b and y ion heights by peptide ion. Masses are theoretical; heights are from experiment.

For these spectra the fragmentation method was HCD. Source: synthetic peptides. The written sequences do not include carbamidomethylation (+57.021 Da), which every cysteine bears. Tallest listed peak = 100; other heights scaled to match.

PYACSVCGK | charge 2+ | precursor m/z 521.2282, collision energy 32
#1 147.1128   5.5 "y1"
#2 204.1343   11.7 "y2"
#3 261.1234   42.0 "b2"
#4 332.1605   16.1 "b3"
#5 355.6516   2.2 "y6++"
#6 364.1649   49.4 "y3"
#7 463.2333   10.0 "y4"
#8 472.7019   2.5 "y8++"
#9 492.1911   4.7 "b4"
#10 550.2654   20.6 "y5"
#11 579.2231   2.8 "b5"
#12 678.2916   1.9 "b6"
#13 710.2960   33.7 "y6"
#14 781.3331   100.0 "y7"
#15 838.3222   0.3 "b7"
#16 944.3964   55.7 "y8"

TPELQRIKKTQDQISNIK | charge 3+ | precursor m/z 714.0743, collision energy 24
#1 147.1128   12.2 "y1"
#2 199.1077   3.0 "b2"
#3 260.1969   4.2 "y2"
#4 461.2718   4.2 "y4"
#5 483.7902   8.3 "b8++"
#6 547.8376   17.9 "b9++"
#7 587.8250   9.7 "y10++"
#8 662.3908   8.7 "b11++"
#9 702.4145   15.7 "y6"
#10 708.4145   100.0 "y12++"
#11 817.4414   6.8 "y7"
#12 840.4756   4.5 "b14++"
#13 850.4943   7.4 "y14++"
#14 907.0363   8.1 "y15++"
#15 941.0131   16.1 "b16++"
#16 945.5000   4.2 "y8"
#17 966.5731   5.4 "b8"
#18 971.5576   11.2 "y16++"
#19 997.5551   25.0 "b17++"
#20 1046.5476   11.5 "y9"

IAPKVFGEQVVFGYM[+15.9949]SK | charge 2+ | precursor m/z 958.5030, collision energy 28
#1 147.1128   1.2 "y1"
#2 185.1284   2.0 "b2"
#3 234.1448   7.2 "y2"
#4 381.1802   7.1 "y3"
#5 410.2762   6.0 "b4"
#6 509.3446   26.2 "b5"
#7 544.2436   4.5 "y4"
#8 601.2650   19.7 "y5"
#9 656.4130   12.9 "b6"
#10 748.3334   25.6 "y6"
#11 842.4771   1.7 "b8"
#12 847.4019   12.7 "y7"
#13 866.4424   100.0 "y15++"
#14 901.9609   11.7 "y16++"
#15 946.4703   7.6 "y8"
#16 970.5356   1.7 "b9"
#17 1069.6040   4.1 "b10"
#18 1074.5288   3.9 "y9"
#19 1168.6725   5.2 "b11"
#20 1203.5714   1.8 "y10"
#21 1260.5929   17.2 "y11"
#22 1315.7408   1.7 "b12"
#23 1407.6613   21.3 "y12"
#24 1506.7297   8.1 "y13"

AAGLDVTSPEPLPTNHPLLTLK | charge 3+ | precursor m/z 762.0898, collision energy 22
#1 143.0815   4.1 "b2"
#2 147.1128   6.4 "y1"
#3 200.1030   14.8 "b3"
#4 313.1870   19.5 "b4"
#5 428.2140   17.9 "b5"
#6 527.2824   27.3 "b6"
#7 567.3375   11.7 "y10++"
#8 628.3301   13.4 "b7"
#9 672.4059   19.1 "y12++"
#10 715.3621   20.2 "b8"
#11 785.4536   88.6 "y14++"
#12 828.9696   60.2 "y15++"
#13 879.4935   100.0 "y16++"
#14 929.0276   34.7 "y17++"
#15 986.5411   57.5 "y18++"
#16 1071.5939   6.5 "y20++"
#17 1133.6677   8.3 "y10"

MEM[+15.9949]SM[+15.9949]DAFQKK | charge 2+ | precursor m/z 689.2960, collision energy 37
#1 147.1128   64.3 "y1"
#2 261.0904   100.0 "b2"
#3 275.2078   62.5 "y2"
#4 403.2664   24.0 "y3"
#5 408.1258   35.8 "b3"
#6 550.3348   38.0 "y4"
#7 559.2545   12.8 "y9++"
#8 621.3719   62.5 "y5"
#9 736.3988   50.3 "y6"
#10 970.4662   45.9 "y8"

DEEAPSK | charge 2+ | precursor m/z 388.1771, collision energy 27
#1 147.1128   26.7 "y1"
#2 234.1448   13.3 "y2"
#3 245.0768   56.6 "b2"
#4 331.1976   100.0 "y3"
#5 374.1194   10.9 "b3"
#6 402.2347   54.7 "y4"
#7 531.2773   99.5 "y5"
#8 660.3199   9.8 "y6"

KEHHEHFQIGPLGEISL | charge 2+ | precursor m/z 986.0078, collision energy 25
#1 219.1339   2.7 "y2"
#2 395.2037   6.0 "b3"
#3 518.2820   2.5 "y5"
#4 532.2626   5.2 "b4"
#5 593.7913   2.2 "b9++"
#6 622.3020   3.8 "b10++"
#7 661.3052   7.0 "b5"
#8 670.8284   3.8 "b11++"
#9 727.3704   21.8 "b12++"
#10 728.4189   9.4 "y7"
#11 755.8811   10.1 "b13++"
#12 785.4404   25.1 "y8"
#13 798.3641   10.0 "b6"
#14 820.4024   81.0 "b14++"
#15 857.4390   13.9 "y15++"
#16 876.9445   100.0 "b15++"
#17 898.5244   6.9 "y9"
#18 920.4604   39.4 "b16++"
#19 921.9603   7.5 "y16++"
#20 945.4326   11.6 "b7"
#21 1026.5830   5.9 "y10"
#22 1073.4912   13.0 "b8"
#23 1173.6514   3.8 "y11"
#24 1186.5752   23.9 "b9"
#25 1243.5967   7.9 "b10"
#26 1310.7103   2.8 "y12"
#27 1453.7335   3.3 "b12"

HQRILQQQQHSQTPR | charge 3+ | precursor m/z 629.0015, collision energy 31
#1 175.1190   7.5 "y1"
#2 266.1248   18.3 "b2"
#3 272.1717   24.6 "y2"
#4 324.7007   9.8 "b5++"
#5 363.1881   50.2 "y6++"
#6 373.2194   11.8 "y3"
#7 388.7299   34.1 "b6++"
#8 422.2259   10.3 "b3"
#9 452.7592   33.3 "b7++"
#10 501.2780   20.9 "y4"
#11 516.7885   71.9 "b8++"
#12 580.8178   67.4 "b9++"
#13 588.3100   100.0 "y5"
#14 619.3052   7.6 "y10++"
#15 648.3940   16.7 "b5"
#16 649.3472   33.5 "b10++"
#17 675.8473   9.9 "y11++"
#18 692.8633   9.6 "b11++"
#19 725.3689   99.5 "y6"
#20 732.3893   8.1 "y12++"
#21 756.8926   17.6 "b12++"
#22 776.4526   25.0 "b6"
#23 807.4164   12.3 "b13++"
#24 810.4399   32.9 "y13++"
#25 853.4275   59.6 "y7"
#26 874.4692   45.8 "y14++"
#27 904.5112   14.4 "b7"
#28 981.4861   19.1 "y8"
#29 1032.5697   17.3 "b8"
#30 1109.5447   9.6 "y9"
#31 1160.6283   33.3 "b9"

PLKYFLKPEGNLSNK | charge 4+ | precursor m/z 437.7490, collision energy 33
#1 147.1128   39.2 "y1"
#2 211.1441   35.4 "b2"
#3 231.1396   7.0 "y4++"
#4 261.1557   29.8 "y2"
#5 325.1891   6.0 "b5++"
#6 339.2391   19.1 "b3"
#7 348.1878   100.0 "y3"
#8 381.7311   6.0 "b6++"
#9 391.8937   4.7 "b10+++"
#10 429.7194   10.9 "y8++"
#11 429.9081   7.5 "b11+++"
#12 445.7786   6.1 "b7++"
#13 461.2718   41.4 "y4"
#14 493.7669   6.7 "y9++"
#15 502.3024   15.8 "b4"
#16 513.2839   6.1 "y13+++"
#17 558.8262   3.5 "b9++"
#18 575.3148   4.3 "y5"
#19 587.3370   13.4 "b10++"
#20 623.8431   4.4 "y11++"
#21 632.3362   9.4 "y6"
#22 644.3585   19.4 "b11++"
#23 649.3708   8.9 "b5"
#24 705.3748   12.7 "y12++"
#25 762.4549   16.3 "b6"
#26 858.4316   21.5 "y8"
#27 890.5499   4.5 "b7"

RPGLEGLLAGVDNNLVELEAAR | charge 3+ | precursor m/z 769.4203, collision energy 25
#1 175.1190   4.9 "y1"
#2 246.1561   7.1 "y2"
#3 254.1611   2.7 "b2"
#4 317.1932   12.8 "y3"
#5 362.2110   3.9 "b7++"
#6 394.2191   1.4 "y7++"
#7 418.7531   8.2 "b8++"
#8 446.2358   17.6 "y4"
#9 450.7611   1.1 "y8++"
#10 454.2716   12.1 "b9++"
#11 482.7823   22.9 "b10++"
#12 507.7826   1.5 "y9++"
#13 532.3166   14.9 "b11++"
#14 553.3093   2.8 "b5"
#15 559.3198   23.7 "y5"
#16 564.8040   1.6 "y10++"
#17 589.8300   10.6 "b12++"
#18 610.3307   2.3 "b6"
#19 622.3175   2.2 "y11++"
#20 646.8515   11.2 "b13++"
#21 688.3624   76.3 "y6"
#22 700.3624   2.3 "y13++"
#23 703.8730   60.9 "b14++"
#24 723.4148   14.7 "b7"
#25 735.8810   4.9 "y14++"
#26 760.4150   72.0 "b15++"
#27 787.4308   100.0 "y7"
#28 792.4230   2.7 "y15++"
#29 809.9492   18.0 "b16++"
#30 836.4988   23.9 "b8"
#31 874.4705   9.2 "b17++"
#32 900.5149   21.6 "y8"
#33 907.5359   20.3 "b9"
#34 931.0125   3.7 "b18++"
#35 964.5574   27.5 "b10"
#36 995.5338   3.1 "b19++"
#37 1014.5579   10.2 "y9"
#38 1063.6259   17.6 "b11"
#39 1128.6007   8.0 "y10"
#40 1178.6528   5.5 "b12"
#41 1243.6277   19.6 "y11"
#42 1292.6957   4.0 "b13"
#43 1399.7175   5.2 "y13"
#44 1406.7386   3.5 "b14"
#45 1470.7546   1.7 "y14"
#46 1519.8228   1.4 "b15"